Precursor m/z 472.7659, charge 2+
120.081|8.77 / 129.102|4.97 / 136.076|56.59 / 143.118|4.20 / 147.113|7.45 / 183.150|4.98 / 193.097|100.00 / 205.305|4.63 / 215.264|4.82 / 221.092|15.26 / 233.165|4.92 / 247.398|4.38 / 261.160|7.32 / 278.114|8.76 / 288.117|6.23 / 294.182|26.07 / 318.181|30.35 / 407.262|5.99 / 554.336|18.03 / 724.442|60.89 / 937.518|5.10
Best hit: GYGIFIFK - 0.99
Precursor mass error: +0.5 ppm | Explained intensity: 91% | Backbone bonds with an ion: 6 of 7 | Neutral mass: 943.517 Da | Residues the ladder does not order: G1-Y2
Peak identities: 147.11 (y1); 294.18 (y2); 407.26 (y3); 554.34 (y4); 724.44 (y6); 221.09 (b2); 278.11 (b3); 129.10 (y1-H2O); 193.10 (a2); 233.17 (int IF-CO); 261.16 (int IF); 318.18 (int GIF); 120.08 (imm. F); 136.08 (imm. Y)

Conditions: The study covers Spodoptera frugiperda and Trichoplusia ni. Experimental condition: strain: High Five; material: cells; extract: tryptic peptides, high pH reversed-phase prefractionated; method: MaxQuant Andromeda peak list, HCD FTMS. The digestion used trypsin. Processing: isotope clusters collapsed and converted to charge 1; other peaks left as measured.